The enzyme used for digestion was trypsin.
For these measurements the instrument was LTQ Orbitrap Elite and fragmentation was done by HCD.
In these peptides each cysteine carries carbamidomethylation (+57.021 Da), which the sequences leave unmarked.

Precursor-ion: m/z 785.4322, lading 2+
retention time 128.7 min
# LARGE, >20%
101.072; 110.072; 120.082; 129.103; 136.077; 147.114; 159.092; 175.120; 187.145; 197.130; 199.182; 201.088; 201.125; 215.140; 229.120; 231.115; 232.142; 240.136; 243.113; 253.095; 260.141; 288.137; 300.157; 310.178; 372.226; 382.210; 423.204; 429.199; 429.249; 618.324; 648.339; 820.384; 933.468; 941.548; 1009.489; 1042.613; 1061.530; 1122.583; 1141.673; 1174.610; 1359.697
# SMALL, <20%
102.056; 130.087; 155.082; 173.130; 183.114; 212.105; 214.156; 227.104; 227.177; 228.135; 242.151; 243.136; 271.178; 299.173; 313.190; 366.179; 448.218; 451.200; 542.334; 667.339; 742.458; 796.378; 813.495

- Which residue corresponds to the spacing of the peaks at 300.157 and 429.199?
  The separation is 129.042, consistent with glutamate (E) at residue mass 129.043.

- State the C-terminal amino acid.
  Lysine, symbol K.

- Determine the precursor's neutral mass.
  That works out to 1568.850 Da: (m/z − 1.00728) × 2.

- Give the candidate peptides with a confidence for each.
  DLAEVTGAASLIGPGAK, 99%

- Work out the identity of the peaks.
  * 147.114 = y1
* 372.226 = y4
* 429.249 = y5
* 542.334 = y6
* 813.495 = y9
* 941.548 = y11
* 1141.673 = y13
* 229.120 = b2
* 300.157 = b3
* 429.199 = b4
* 129.103 = y1-H2O
* 130.087 = y1-NH3
* 201.125 = a2
* 212.105 = int. GPG
* 102.056 = immonium E

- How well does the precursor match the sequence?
  With a calculated m/z of 785.4278, the error comes to +5.6 ppm.